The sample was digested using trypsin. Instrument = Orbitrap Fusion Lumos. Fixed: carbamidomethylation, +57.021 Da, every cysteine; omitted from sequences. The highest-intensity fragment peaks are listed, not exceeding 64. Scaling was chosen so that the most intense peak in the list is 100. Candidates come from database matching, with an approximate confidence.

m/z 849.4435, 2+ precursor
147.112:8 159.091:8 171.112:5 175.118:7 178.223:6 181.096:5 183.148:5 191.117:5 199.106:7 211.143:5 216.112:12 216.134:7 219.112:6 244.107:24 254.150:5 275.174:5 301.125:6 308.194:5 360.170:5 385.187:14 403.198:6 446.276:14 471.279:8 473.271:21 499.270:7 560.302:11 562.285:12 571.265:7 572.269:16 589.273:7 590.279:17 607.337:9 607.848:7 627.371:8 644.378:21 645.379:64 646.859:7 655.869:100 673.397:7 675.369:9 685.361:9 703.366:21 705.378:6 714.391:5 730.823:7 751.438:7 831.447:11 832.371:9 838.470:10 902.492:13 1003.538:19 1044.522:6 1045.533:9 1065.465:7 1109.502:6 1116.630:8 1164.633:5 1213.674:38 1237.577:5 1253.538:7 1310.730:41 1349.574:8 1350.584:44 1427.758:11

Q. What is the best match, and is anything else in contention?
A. GWGSPPLTTQLSPTGAK (firm)

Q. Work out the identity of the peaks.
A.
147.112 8 y(1)
159.091 8 immonium W
171.112 5 PT-CO internal
175.118 7 ?
178.223 6 ?
181.096 5 PT-H2O internal
183.148 5 PL-CO internal
191.117 5 ?
199.106 7 PT internal
211.143 5 PL internal
216.112 12 a(2)
216.134 7 ?
219.112 6 ?
244.107 24 b(2)
254.150 5 ?
275.174 5 y(3)
301.125 6 b(3)
308.194 5 PPL internal
360.170 5 ?
385.187 14 ?
403.198 6 ?
446.276 14 ?
471.279 8 ?
473.271 21 y(5)
499.270 7 ?
560.302 11 y(6)
562.285 12 ?
571.265 7 ?
572.269 16 ?
589.273 7 ?
590.279 17 ?
607.337 9 y(12)(2+)
607.848 7 ?
627.371 8 ?
644.378 21 ?
645.379 64 ?
646.859 7 y(13)-H2O(2+)
655.869 100 y(13)(2+)
673.397 7 ?
675.369 9 ?
685.361 9 ?
703.366 21 ?
705.378 6 ?
714.391 5 ?
730.823 7 ?
751.438 7 ?
831.447 11 ?
832.371 9 ?
838.470 10 ?
902.492 13 y(9)
1003.538 19 y(10)
1044.522 6 ?
1045.533 9 ?
1065.465 7 ?
1109.502 6 ?
1116.630 8 y(11)
1164.633 5 ?
1213.674 38 y(12)
1237.577 5 ?
1253.538 7 ?
1310.730 41 y(13)
1349.574 8 ?
1350.584 44 ?
1427.758 11 ?

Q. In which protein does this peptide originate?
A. Isoform 2 of FXYD domain-containing ion transport regulator 3 (FXYD3, Q14802-2), residues 70 to 86.

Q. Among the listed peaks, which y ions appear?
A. y1, y3, y5, y6, y9, y10, y11, y12 and y13.